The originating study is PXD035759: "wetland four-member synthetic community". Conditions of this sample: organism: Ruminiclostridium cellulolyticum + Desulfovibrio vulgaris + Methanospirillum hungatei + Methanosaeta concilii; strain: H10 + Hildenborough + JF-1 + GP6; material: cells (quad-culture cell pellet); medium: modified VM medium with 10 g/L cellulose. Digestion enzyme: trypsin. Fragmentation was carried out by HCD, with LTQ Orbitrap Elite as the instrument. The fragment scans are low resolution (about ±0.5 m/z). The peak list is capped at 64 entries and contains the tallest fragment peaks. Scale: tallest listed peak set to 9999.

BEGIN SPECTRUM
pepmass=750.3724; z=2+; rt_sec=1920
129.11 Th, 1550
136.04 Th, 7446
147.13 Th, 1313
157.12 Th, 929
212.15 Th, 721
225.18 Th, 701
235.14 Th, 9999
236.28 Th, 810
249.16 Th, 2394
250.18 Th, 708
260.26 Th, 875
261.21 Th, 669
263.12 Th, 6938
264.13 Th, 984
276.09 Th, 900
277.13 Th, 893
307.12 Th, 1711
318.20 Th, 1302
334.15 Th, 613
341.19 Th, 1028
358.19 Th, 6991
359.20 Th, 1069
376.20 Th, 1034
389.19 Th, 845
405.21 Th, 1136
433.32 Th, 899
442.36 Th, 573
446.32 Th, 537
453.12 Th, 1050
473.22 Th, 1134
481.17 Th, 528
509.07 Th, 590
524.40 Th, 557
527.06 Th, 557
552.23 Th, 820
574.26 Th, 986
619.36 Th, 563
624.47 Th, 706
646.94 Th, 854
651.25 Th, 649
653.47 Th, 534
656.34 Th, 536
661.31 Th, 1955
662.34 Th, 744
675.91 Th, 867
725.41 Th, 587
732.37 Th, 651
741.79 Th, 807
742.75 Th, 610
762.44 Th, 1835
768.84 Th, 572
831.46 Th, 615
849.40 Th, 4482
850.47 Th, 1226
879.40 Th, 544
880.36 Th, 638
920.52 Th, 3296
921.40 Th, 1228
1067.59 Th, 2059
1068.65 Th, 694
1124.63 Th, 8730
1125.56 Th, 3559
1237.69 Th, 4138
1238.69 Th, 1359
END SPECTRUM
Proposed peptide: VYLGFASTSTDPNK
Reliability: 0.99
PTMs: none
Mass error: -0.1 ppm
Bond coverage: 12 of 13
Taxon: Ruminiclostridium cellulolyticum
Precursor neutral mass: 1498.730 Da
Order not shown by the fragments: V1-Y2
Explained peaks:
- 129.11: y_1-H2O
- 136.04: immonium Y
- 147.13: y_1
- 235.14: a_2
- 261.21: y_2
- 263.12: b_2
- 341.19: y_3-NH3
- 358.19: y_3
- 359.20: y_3 M+1
- 376.20: b_3
- 405.21: a_4
- 433.32: b_4
- 473.22: y_4
- 574.26: y_5
- 619.36: y_12(2+)
- 651.25: b_6
- 661.31: y_6
- 662.34: y_6 M+1
- 762.44: y_7
- 831.46: y_8-H2O
- 849.40: y_8
- 850.47: y_8 M+1
- 920.52: y_9
- 921.40: y_9 M+1
- 1067.59: y_10
- 1068.65: y_10 M+1
- 1124.63: y_11
- 1125.56: y_11 M+1
- 1237.69: y_12
- 1238.69: y_12 M+1